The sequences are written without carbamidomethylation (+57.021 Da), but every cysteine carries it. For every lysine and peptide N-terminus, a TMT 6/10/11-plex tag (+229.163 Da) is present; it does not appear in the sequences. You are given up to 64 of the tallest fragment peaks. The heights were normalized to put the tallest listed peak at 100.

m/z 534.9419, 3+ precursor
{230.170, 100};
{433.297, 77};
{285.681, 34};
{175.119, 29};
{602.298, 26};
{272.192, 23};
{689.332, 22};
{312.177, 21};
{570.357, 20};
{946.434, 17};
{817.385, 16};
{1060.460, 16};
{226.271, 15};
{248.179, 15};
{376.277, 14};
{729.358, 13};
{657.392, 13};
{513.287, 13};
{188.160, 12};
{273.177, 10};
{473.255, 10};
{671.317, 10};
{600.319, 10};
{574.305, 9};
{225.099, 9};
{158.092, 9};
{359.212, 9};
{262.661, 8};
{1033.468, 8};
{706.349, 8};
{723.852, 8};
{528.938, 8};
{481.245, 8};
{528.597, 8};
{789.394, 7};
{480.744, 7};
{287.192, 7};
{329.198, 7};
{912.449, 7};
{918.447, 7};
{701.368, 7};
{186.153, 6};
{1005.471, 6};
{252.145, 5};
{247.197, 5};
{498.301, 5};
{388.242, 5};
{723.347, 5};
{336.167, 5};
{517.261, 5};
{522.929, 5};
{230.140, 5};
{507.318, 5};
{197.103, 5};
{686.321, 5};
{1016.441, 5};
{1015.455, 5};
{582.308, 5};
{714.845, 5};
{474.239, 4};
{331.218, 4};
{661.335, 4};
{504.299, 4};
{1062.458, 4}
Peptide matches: {"ENESQESHGK": "very strong, 99%"}
Mods: only the fixed ones
Formula: C60[13C]8H109N17[15N]2O25
Calculated mass: 1601.8051 Da
Intensity explained: 55%
Protein: DIS3-like exonuclease 1 (DIS3L, Q8TF46)
Observed mass: 1601.804 Da
Order not fixed by the main ion series: none
Labelled peaks:
376.277	y1
433.297	y2
570.357	y3
285.681	y3(2+)
657.392	y4
329.198	y4(2+)
359.212	b1
473.255	b2
602.298	b3
689.332	b4
817.385	b5
946.434	b6
1033.468	b7
671.317	b4-H2O
1015.455	b7-H2O
1016.441	b7-NH3
331.218	a1
574.305	a3
661.335	a4
789.394	a5
1005.471	a7
528.938	p-H2O(3+)
230.170	tag ion

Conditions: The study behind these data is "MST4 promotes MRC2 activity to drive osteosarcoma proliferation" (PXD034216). Sampled organism(s): Homo sapiens. The sample: strain: SaOS-2; material: osteosarcoma cells; tmt mix: MST4 overexpression and empty vector control, three replicates each. Protein cleavage by trypsin. Mass spectrometer: Orbitrap Fusion. Fragmentation method: HCD.